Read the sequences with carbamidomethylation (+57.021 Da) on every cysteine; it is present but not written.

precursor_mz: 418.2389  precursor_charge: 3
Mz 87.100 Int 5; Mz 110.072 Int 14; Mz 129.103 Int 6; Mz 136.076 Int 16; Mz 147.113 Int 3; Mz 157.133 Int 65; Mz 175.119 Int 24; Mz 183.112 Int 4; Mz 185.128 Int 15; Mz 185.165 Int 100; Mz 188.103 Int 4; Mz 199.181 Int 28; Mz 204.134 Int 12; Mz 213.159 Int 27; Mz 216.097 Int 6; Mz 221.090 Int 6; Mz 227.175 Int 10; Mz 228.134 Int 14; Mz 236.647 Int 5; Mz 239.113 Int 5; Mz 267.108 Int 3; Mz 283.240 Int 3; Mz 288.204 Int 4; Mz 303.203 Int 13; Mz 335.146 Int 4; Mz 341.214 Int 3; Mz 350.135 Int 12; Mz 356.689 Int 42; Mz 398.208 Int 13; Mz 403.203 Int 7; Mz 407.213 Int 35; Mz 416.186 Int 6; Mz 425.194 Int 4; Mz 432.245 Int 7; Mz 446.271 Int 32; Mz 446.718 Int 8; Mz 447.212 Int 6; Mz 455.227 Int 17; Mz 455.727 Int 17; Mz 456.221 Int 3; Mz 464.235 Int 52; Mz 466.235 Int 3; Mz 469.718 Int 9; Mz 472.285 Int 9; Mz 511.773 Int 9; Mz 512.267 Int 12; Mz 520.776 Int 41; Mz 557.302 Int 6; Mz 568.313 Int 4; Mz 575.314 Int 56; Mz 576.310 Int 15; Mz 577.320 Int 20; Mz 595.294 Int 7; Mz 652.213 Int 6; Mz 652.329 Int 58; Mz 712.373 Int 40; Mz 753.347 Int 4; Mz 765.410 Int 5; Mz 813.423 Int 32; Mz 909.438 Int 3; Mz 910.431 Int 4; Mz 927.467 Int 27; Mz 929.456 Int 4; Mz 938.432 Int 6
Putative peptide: VLINTHESAIR [confident, 99%]
Elemental formula: C54H93N17O17
Matched intensity: 67%
Species: Bacillus atrophaeus
Residues the ladder does not order: S8-A9
Interpreted peaks:
Mz 87.100 Int 5 [?]; Mz 110.072 Int 14 [imm H]; Mz 129.103 Int 6 [?]; Mz 136.076 Int 16 [?]; Mz 147.113 Int 3 [?]; Mz 157.133 Int 65 [?]; Mz 175.119 Int 24 [y1]; Mz 183.112 Int 4 [?]; Mz 185.128 Int 15 [?]; Mz 185.165 Int 100 [a2]; Mz 188.103 Int 4 [int NT-28]; Mz 199.181 Int 28 [int LI-28]; Mz 204.134 Int 12 [?]; Mz 213.159 Int 27 [b2]; Mz 216.097 Int 6 [int NT]; Mz 221.090 Int 6 [?]; Mz 227.175 Int 10 [int LI]; Mz 228.134 Int 14 [int IN]; Mz 236.647 Int 5 [?]; Mz 239.113 Int 5 [int TH]; Mz 267.108 Int 3 [int HE]; Mz 283.240 Int 3 [?]; Mz 288.204 Int 4 [y2]; Mz 303.203 Int 13 [?]; Mz 335.146 Int 4 [?]; Mz 341.214 Int 3 [?]; Mz 350.135 Int 12 [?]; Mz 356.689 Int 42 [y6^2]; Mz 398.208 Int 13 [y7-18^2]; Mz 403.203 Int 7 [?]; Mz 407.213 Int 35 [y7^2]; Mz 416.186 Int 6 [?]; Mz 425.194 Int 4 [?]; Mz 432.245 Int 7 [?]; Mz 446.271 Int 32 [y4]; Mz 446.718 Int 8 [?]; Mz 447.212 Int 6 [?]; Mz 455.227 Int 17 [y8-18^2]; Mz 455.727 Int 17 [y8-17^2]; Mz 456.221 Int 3 [?]; Mz 464.235 Int 52 [y8^2]; Mz 466.235 Int 3 [?]; Mz 469.718 Int 9 [?]; Mz 472.285 Int 9 [?]; Mz 511.773 Int 9 [y9-18^2]; Mz 512.267 Int 12 [y9-17^2]; Mz 520.776 Int 41 [y9^2]; Mz 557.302 Int 6 [y5-18]; Mz 568.313 Int 4 [y10-18^2]; Mz 575.314 Int 56 [y5]; Mz 576.310 Int 15 [?]; Mz 577.320 Int 20 [y10^2]; Mz 595.294 Int 7 [?]; Mz 652.213 Int 6 [?]; Mz 652.329 Int 58 [?]; Mz 712.373 Int 40 [y6]; Mz 753.347 Int 4 [?]; Mz 765.410 Int 5 [?]; Mz 813.423 Int 32 [y7]; Mz 909.438 Int 3 [?]; Mz 910.431 Int 4 [y8-17]; Mz 927.467 Int 27 [y8]; Mz 929.456 Int 4 [?]; Mz 938.432 Int 6 [?]
Probably mixed in: ALGYEVGK/2 at m/z 418.73, with y1 147.113, b2 185.128, y2 204.134, y3 303.203, y4 432.245, y6 652.329, y7 765.410

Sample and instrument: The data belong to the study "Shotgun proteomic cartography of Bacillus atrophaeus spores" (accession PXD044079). The sample originates from Bacillus atrophaeus ATCC 9372. Conditions of this sample: strain: ATCC 9372; material: spores; extract: SDS-PAGE single band, trypsin digest. Digestion of the proteins employed trypsin. Mass spectrometer used: Q Exactive HF.